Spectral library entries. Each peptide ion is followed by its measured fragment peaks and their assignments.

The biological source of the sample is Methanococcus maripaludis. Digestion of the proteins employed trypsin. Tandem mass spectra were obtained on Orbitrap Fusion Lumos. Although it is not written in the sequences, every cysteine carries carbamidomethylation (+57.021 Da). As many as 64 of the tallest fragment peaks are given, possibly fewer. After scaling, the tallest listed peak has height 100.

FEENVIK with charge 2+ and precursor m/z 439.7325
84.044	4	immonium E-H2O
84.080	5	immonium K-NH3
86.096	16	immonium L/I
87.055	1	immonium N
102.054	5	immonium E
103.053	1	?
120.080	100	immonium F
129.101	7	y(1)-H2O
130.085	7	y(1)-NH3
136.075	3	?
147.112	13	y(1)
158.091	1	?
169.096	1	?
173.128	1	?
175.118	8	?
185.164	2	?
186.090	4	?
186.123	4	internal-NV-CO
197.128	1	?
210.024	4	?
211.008	2	?
214.118	3	internal-NV
215.138	2	?
226.081	4	internal-EN-H2O
237.121	2	?
241.081	2	internal-EE-H2O
242.186	1	y(2)-H2O
244.092	9	internal-EN
249.122	29	a(2)
259.092	2	internal-EE
260.196	12	y(2)
277.117	10	b(2)
282.180	4	?
297.154	3	?
310.176	2	?
325.149	4	internal-ENV-H2O
326.166	1	?
327.201	1	internal-NVI
343.160	11	internal-ENV
355.123	8	internal-EEN-H2O
359.263	2	y(3)
373.134	8	internal-EEN
395.201	1	?
406.161	1	b(3)
426.197	6	?
427.191	1	?
444.212	5	?
454.193	3	?
472.202	6	internal-EENV
473.307	5	y(4)
515.256	1	?
520.203	2	b(4)
574.247	1	?
584.337	4	y(5)-H2O
591.271	1	a(5)
602.348	23	y(5)
619.270	2	b(5)
713.380	4	y(6)-H2O
731.390	20	y(6)
Confidence in the match: secure